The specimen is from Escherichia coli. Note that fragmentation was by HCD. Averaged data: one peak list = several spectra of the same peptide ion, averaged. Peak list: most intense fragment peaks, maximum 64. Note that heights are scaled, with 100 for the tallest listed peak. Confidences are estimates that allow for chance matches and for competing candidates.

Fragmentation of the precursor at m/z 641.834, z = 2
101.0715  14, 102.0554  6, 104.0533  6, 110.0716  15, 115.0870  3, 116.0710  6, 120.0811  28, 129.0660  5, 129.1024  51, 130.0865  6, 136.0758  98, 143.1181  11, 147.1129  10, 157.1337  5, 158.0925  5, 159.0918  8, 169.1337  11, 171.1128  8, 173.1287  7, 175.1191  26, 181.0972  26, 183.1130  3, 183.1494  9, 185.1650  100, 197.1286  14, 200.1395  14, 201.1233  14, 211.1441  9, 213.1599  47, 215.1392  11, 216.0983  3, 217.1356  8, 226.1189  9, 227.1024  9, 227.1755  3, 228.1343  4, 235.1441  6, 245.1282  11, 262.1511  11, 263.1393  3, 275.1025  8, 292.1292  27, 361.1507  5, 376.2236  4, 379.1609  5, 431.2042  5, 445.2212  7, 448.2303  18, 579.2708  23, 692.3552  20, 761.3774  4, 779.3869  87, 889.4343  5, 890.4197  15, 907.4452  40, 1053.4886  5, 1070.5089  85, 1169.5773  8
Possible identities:
  LVYQSLMWSR, 99%
Modifications: none
Explained intensity: 72%
Protein match: Ribosomal RNA large subunit methyltransferase K/L (rlmL, P75864)
Species: Escherichia coli
Order taken from the database: none
Peaks accounted for: imm. Q 101.0715; imm. M 104.0533; imm. Y 136.0758; y(1)-17 158.0925; imm. W 159.0918; int. SL-28 173.1287; y(1) 175.1191; int. SL-18 183.1130; a(2) 185.1650; int. SL 201.1233; b(2) 213.1599; int. QS 216.0983; int. LM-28 217.1356; int. VY-28 235.1441; int. LM 245.1282; y(2) 262.1511; int. VY 263.1393; int. YQ 292.1292; int. YQS-18 361.1507; b(3) 376.2236; int. YQS 379.1609; y(3)-17 431.2042; y(7)-18^2+ 445.2212; y(3) 448.2303; y(4) 579.2708; y(5) 692.3552; y(6)-18 761.3774; y(6) 779.3869; y(7)-18 889.4343; y(7)-17 890.4197; y(7) 907.4452; y(8)-17 1053.4886; y(8) 1070.5089; y(9) 1169.5773